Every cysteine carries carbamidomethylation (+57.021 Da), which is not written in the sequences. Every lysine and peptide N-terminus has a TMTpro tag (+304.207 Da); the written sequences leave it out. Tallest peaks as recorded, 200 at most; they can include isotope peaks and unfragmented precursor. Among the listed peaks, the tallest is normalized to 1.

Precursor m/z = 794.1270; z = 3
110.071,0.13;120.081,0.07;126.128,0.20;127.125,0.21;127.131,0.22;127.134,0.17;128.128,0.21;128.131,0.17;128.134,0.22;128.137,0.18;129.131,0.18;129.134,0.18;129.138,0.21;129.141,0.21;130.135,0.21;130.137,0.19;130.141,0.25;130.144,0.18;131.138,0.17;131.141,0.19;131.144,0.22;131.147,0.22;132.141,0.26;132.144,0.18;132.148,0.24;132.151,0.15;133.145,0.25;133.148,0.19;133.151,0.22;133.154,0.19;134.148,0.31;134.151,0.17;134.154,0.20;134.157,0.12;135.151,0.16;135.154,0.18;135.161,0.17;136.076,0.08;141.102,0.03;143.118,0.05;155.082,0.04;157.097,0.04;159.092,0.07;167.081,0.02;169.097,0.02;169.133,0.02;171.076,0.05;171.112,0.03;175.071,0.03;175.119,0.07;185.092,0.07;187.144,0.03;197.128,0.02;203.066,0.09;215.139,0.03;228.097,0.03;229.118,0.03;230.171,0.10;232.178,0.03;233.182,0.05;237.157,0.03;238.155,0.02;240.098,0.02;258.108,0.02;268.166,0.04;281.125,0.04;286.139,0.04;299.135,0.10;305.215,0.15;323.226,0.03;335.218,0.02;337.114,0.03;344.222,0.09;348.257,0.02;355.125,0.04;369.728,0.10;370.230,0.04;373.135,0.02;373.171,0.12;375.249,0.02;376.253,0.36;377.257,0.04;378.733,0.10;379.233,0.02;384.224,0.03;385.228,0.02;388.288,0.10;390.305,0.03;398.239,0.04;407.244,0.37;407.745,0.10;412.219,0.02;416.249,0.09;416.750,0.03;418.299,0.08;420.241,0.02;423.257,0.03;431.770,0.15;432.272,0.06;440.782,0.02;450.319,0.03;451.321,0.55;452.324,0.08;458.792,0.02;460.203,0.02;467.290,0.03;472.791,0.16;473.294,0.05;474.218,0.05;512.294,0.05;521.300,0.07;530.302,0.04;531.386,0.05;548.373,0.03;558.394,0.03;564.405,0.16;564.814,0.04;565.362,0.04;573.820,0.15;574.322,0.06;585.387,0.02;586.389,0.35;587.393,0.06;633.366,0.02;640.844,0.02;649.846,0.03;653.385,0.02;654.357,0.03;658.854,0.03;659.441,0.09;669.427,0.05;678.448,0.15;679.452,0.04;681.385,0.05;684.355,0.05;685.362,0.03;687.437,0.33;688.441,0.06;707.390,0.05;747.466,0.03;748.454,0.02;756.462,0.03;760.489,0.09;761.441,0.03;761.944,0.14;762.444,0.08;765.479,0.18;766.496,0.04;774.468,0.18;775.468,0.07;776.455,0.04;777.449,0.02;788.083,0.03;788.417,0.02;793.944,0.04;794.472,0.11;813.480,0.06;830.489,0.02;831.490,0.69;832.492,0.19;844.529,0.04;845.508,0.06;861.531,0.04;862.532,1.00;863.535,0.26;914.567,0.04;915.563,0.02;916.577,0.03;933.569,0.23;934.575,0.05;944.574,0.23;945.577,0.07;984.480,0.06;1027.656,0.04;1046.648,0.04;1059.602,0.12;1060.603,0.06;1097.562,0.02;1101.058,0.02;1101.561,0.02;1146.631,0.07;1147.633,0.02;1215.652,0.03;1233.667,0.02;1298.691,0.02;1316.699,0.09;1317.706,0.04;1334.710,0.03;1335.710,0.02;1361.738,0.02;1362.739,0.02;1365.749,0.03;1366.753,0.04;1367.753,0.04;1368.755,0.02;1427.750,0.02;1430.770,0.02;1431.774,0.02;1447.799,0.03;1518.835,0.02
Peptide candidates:
  APLTSGIDSSTLAPSNLK | secure, 99%
Elemental formula: C92[13C]14H180N22[15N]4O34 | Theoretical neutral mass: 2379.3506 Da | Precursor mass error: +3.6 ppm | Cleavages seen: 16 of 17 | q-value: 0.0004 | Protein match: Zinc finger protein 217 (ZNF217, O75362) | Residues: 802-819 | Taxon: Homo sapiens | Observed mass: 2379.359 Da | Order not shown by the fragments: P2-L3
Fragment assignments:
mz,ion
126.13,tag reporter
127.13,tag reporter
127.13,tag reporter
127.13,tag reporter
128.13,tag reporter
128.13,tag reporter
128.13,tag reporter
128.14,tag reporter
129.13,tag reporter
129.13,tag reporter
129.14,tag reporter
129.14,tag reporter
130.14,tag reporter
130.14,tag reporter
130.14,tag reporter
130.14,tag reporter
131.14,tag reporter
131.14,tag reporter
131.14,tag reporter
131.15,tag reporter
132.14,tag reporter
132.14,tag reporter
132.15,tag reporter
132.15,tag reporter
133.15,tag reporter
133.15,tag reporter
133.15,tag reporter
133.15,tag reporter
134.15,tag reporter
134.15,tag reporter
134.15,tag reporter
134.16,tag reporter
135.15,tag reporter
135.15,tag reporter
135.16,tag reporter
141.10,AP-CO internal
143.12,GI-CO internal
157.10,PS-CO internal
167.08,PS-H2O internal
169.10,AP internal
171.11,GI internal
175.07,SS internal
185.09,PS internal
187.14,LT-CO internal
197.13,LT-H2O internal
203.07,DS internal
215.14,LT internal
229.12,ID internal
281.13,PSN-H2O internal
286.14,GID internal
299.14,PSN internal
305.22,whole tag
348.26,a1
373.17,SGID internal
376.25,b1
377.26,b1 13C
412.22,PSNL internal
423.26,y5-NH3 2+
431.77,y5 2+
432.27,y5 2+ 13C
451.32,y1
452.32,y1 13C
467.29,y6 2+
558.39,a3
564.41,y2
586.39,b3
587.39,b3 13C
659.44,a4
669.43,b4-H2O
678.45,y3
679.45,y3 13C
687.44,b4
688.44,b4 13C
747.47,y4-H2O
748.45,y4-NH3
756.46,b5-H2O
765.48,y4
774.47,b5
775.47,b5 13C
813.48,b6-H2O
831.49,b6
832.49,b6 13C
844.53,y5-H2O
845.51,y5-NH3
862.53,y5
863.54,y5 13C
916.58,a7
933.57,y6
934.58,y6 13C
944.57,b7
945.58,b7 13C
1046.65,y7
1059.60,b8
1060.60,b8 13C
1146.63,b9
1147.63,b9 13C
1215.65,b10-H2O
1233.67,b10
1316.70,b11-H2O
1317.71,b11-H2O 13C
1334.71,b11
1335.71,b11 13C
1447.80,b12
1518.84,b13

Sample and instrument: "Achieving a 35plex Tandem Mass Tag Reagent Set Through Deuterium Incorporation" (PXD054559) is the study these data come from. The material is from Homo sapiens. Sample conditions: material: cells. The digestion used trypsin. The technique used to fragment the peptides was HCD.